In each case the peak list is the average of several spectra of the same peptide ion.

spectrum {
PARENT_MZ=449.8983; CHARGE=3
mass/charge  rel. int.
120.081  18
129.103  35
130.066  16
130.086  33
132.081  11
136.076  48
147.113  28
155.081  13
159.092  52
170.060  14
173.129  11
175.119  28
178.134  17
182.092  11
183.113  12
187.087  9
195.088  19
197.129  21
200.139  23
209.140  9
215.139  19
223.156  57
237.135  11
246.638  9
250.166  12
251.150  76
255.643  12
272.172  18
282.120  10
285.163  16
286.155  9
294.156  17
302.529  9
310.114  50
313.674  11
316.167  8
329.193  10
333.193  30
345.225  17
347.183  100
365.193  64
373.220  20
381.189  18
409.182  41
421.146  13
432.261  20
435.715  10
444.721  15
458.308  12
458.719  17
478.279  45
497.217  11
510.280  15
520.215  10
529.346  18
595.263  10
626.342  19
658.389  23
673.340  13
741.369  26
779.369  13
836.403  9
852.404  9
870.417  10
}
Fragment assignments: 147.113 [y1 +K], 333.193 [y2 +W], 432.261 [y3 +V], 285.163 [y4++ +H], 626.342 [y5 +G], 313.674 [y5++], 741.369 [y6 +N[+0.9840]], 870.417 [y7 +E], 251.150 [b2 +HL], 365.193 [b3 +N], 478.279 [b4 +L], 779.369 [b7 +EN[+0.9840]G], 458.719 [b8++ +H], 129.103 [y1-H2O], 130.086 [y1-NH3], 316.167 [y2-NH3], 852.404 [y7-H2O], 347.183 [b3-H2O], 223.156 [a2], 195.088 [int GH], 209.140 [int HV-CO], 237.135 [int HV], 286.155 [int VW], 294.156 [int GHV], 310.114 [int N[+0.9840]GH], 409.182 [int N[+0.9840]GHV], 159.092 [immonium W]
Proposed peptides:
1. HLNLEN[+0.9840]GHVWK: firm, 99%
Modified residues: deamidation on N6; Cleavages seen: 9 of 10; Order taken from the database: H1-L2

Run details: This one is from Escherichia coli. Precursor fragmentation: HCD.